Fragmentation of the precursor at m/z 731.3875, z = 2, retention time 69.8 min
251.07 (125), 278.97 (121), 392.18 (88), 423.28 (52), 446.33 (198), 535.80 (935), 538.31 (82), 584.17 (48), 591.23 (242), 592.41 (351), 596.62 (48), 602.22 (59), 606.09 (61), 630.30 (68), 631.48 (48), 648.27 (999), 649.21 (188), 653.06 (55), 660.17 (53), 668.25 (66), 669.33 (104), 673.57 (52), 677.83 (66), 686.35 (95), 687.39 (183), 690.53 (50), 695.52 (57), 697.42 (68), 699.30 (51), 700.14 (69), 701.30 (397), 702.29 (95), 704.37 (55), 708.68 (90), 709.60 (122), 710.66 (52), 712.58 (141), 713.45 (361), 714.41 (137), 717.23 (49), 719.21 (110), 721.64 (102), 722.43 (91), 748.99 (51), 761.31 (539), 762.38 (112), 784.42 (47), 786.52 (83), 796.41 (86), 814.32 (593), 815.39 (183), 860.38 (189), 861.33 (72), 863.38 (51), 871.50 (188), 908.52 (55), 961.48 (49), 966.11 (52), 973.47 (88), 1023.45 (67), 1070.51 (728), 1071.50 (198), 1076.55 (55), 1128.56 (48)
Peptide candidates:
1. DYLPLVLGPEAM(+15.99)K 0.99
PTMs: oxidation on M12
Molecular formula: C67H108N14O20S
Monoisotopic mass: 1460.7585 Da
Mass error: +1.3 ppm
Intensity explained: 67%
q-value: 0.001
Neutral mass: 1460.760 Da
Peaks accounted for: a2 (251.07), b2 (278.97), b3 (392.18), y10^2+ (535.80), b5-18 (584.17), y5 (591.23), y11^2+ (592.41), b5 (602.22), y6-18 (630.30), y6 (648.27), y6 isotope (649.21), b6 (701.30), b6 isotope (702.29), y7 (761.31), y7 isotope (762.38), b7-18 (796.41), b7 (814.32), b7 isotope (815.39), y8 (860.38), y8 isotope (861.33), b8 (871.50), y9 (973.47), y10 (1070.51), y10 isotope (1071.50)

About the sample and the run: The digesting enzyme was trypsin. Instrument: LTQ Orbitrap Velos (fragmentation by CID). Fragment m/z values are accurate only to about 0.5.